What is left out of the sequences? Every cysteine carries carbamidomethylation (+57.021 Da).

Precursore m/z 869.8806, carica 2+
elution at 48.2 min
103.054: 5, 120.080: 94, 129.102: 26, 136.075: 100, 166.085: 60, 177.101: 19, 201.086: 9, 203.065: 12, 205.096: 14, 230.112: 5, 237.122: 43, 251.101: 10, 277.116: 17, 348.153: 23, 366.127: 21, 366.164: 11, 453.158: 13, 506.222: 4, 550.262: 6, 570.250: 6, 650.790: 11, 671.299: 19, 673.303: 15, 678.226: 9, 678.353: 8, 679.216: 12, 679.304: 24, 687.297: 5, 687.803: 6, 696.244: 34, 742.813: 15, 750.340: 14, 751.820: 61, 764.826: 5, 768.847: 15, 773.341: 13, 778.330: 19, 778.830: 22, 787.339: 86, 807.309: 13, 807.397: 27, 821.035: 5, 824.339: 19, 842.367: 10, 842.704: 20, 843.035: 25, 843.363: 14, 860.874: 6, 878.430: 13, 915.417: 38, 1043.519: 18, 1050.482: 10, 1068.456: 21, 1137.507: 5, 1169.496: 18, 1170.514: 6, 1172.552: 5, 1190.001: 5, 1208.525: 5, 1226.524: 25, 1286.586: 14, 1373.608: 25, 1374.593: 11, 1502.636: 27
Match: SDYSNEKPFTGFEAF - 99%
Modified residues: none
Formula: C80H107N17O27
Theoretical neutral mass: 1737.7522 Da
Mass error: -3.2 ppm
Share of listed intensity explained: 78%
Cleavages seen: 12 of 14
Organism: Homo sapiens
Observed mass: 1737.747 Da
Fragment matches:
- y1, 166.085
- y2, 237.122
- y3, 366.164
- y5, 570.250
- y6, 671.299
- y8, 915.417
- y9, 1043.519
- y10, 1172.552
- y11, 1286.586
- y13++, 768.847
- b2, 203.065
- b3, 366.127
- b4, 453.158
- b6, 696.244
- b7, 824.339
- b9, 1068.456
- b10, 1169.496
- b11, 1226.524
- b12++, 687.297
- b13, 1502.636
- b13++, 751.820
- b14++, 787.339
- y3-H2O, 348.153
- b6-H2O, 678.226
- b6-NH3, 679.216
- b7-NH3, 807.309
- b13-H2O++, 742.813
- b14-H2O++, 778.330
- b14-NH3++, 778.830
- precursor-H2O++, 860.874
- int(GF-CO), 177.101
- int(EA), 201.086
- int(GF), 205.096
- int(YS), 251.101
- int(FE), 277.116
- int(PFTGF), 550.262
- int(PFTGFE), 679.304
- imm F, 120.080
- imm Y, 136.075
- b12++ M+1, 687.803

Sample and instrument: The biological source of the sample is Homo sapiens. Experimental condition: material: urine. Ions fragmented via HCD.